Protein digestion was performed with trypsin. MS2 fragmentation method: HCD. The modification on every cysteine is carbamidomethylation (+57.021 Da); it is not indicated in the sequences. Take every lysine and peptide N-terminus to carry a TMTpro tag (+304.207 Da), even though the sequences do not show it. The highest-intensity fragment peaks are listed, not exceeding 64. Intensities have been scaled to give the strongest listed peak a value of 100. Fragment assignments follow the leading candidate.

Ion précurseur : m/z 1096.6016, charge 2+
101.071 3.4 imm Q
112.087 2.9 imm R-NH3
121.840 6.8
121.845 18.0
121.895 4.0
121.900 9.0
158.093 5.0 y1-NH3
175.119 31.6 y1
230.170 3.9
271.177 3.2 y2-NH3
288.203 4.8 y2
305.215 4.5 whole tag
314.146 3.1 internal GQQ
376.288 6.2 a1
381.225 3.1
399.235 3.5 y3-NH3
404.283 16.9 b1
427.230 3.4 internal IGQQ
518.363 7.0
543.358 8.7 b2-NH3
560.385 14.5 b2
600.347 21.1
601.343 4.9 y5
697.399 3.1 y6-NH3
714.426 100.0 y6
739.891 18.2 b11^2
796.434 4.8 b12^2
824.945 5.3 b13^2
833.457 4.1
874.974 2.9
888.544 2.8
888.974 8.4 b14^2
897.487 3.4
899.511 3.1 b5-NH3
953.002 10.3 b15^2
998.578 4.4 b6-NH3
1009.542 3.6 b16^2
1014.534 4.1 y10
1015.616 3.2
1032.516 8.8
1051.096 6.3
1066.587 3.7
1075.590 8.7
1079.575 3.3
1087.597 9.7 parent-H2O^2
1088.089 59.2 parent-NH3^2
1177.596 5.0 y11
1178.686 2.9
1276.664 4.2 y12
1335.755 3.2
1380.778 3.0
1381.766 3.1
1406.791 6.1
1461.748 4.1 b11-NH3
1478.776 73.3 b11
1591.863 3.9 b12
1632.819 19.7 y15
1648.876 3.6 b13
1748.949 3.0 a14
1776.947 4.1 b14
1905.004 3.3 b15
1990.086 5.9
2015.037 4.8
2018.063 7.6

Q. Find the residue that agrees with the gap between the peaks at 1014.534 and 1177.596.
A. Observed difference: 163.062. Matching residue: tyrosine (Y). Residue mass: 163.063.

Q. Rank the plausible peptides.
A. VRPCVVYGGADIGQQIR, secure

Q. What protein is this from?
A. ATP-dependent RNA helicase DDX3X (DDX3X, O00571, Homo sapiens), residues 295 to 311; the same sequence is also encoded elsewhere (other genes: 1).

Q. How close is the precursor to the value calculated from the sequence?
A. The calculated value is m/z 1096.6001, and the resulting error is +1.4 ppm.

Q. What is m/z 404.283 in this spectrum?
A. It is b1 at m/z 404.283: the first residue (V), charge 1+.